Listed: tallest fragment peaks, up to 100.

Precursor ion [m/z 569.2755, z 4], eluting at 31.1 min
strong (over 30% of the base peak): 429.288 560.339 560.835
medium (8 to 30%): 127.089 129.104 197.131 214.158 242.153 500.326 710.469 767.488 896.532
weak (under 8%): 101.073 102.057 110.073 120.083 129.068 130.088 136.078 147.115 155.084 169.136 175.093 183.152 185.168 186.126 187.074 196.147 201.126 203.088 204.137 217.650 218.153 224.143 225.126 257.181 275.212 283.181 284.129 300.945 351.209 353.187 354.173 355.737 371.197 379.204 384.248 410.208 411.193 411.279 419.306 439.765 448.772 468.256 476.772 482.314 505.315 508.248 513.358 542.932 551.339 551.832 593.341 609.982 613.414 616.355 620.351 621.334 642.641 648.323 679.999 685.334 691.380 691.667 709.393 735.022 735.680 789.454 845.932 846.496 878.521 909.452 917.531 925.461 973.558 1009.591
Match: AMEDHENSEEGKAGFEPLRK, probability 90%
Elemental formula: C95H148N28O35S; Monoisotopic mass: 2273.0383 Da; Precursor error: +15.2 ppm; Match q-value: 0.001; Protein's organism: Brochothrix thermosphacta; Precursor neutral mass: 2273.073 Da
What each peak is: y(1)-H2O = 129.104 | y(1) = 147.115 | a(2) = 175.093 | y(10)^2+ = 551.832 | immonium E = 102.057 | y(4) = 513.358 | y(1)-NH3 = 130.088 | y(7) = 846.496 | y(19)^3+ = 735.022 | y(8) = 917.531 | y(4)^2+ = 257.181 | b(2) = 203.088 | immonium H = 110.073 | y(16)^3+ = 609.982 | immonium F = 120.083 | y(17)^3+ = 648.323 | y(11)^2+ = 616.355 | y(15)^2+ = 845.932
Probably mixed in: QIEGPLAPGKK [z=2] - b(2) = 242.153 | y(2) = 275.212 | b(3) = 371.197 | y(4) = 429.288 | y(5) = 500.326 | y(6) = 613.414 | b(7) = 709.393 | y(7) = 710.469 | y(8) = 767.488 | y(9) = 896.532

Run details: Proteins were proteolysed with trypsin. Peptides were fragmented with HCD and the spectra were recorded on Q Exactive HF-X.